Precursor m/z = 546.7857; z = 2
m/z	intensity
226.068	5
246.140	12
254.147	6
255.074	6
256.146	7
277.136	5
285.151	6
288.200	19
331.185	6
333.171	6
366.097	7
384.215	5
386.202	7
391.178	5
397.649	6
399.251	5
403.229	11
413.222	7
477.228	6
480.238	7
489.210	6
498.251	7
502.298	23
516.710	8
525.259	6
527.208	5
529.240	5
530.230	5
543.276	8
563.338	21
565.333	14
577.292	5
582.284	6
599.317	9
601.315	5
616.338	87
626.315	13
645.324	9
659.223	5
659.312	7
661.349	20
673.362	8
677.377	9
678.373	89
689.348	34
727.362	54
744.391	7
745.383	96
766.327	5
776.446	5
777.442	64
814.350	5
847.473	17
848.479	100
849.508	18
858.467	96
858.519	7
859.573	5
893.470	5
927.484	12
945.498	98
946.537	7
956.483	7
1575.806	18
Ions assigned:
288.200: y2 +LR
403.229: y3 +D
502.298: y4 +V
616.338: y5 +N
745.383: y6 +E
858.467: y7 +L
945.498: y8 +S
477.228: b4
386.202: y3-NH3
599.317: y5-NH3
927.484: y8-H2O
Likeliest peptide: FSLENVDLR (99%)
Calculated monoisotopic mass: 1091.5611 Da; Bonds covered: 7 of 8; Precursor neutral mass: 1091.557 Da; Residues whose order the peaks leave open: L8-R9

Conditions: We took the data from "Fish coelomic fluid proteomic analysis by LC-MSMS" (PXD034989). The protease here was trypsin. The peptides were measured on timsTOF Pro.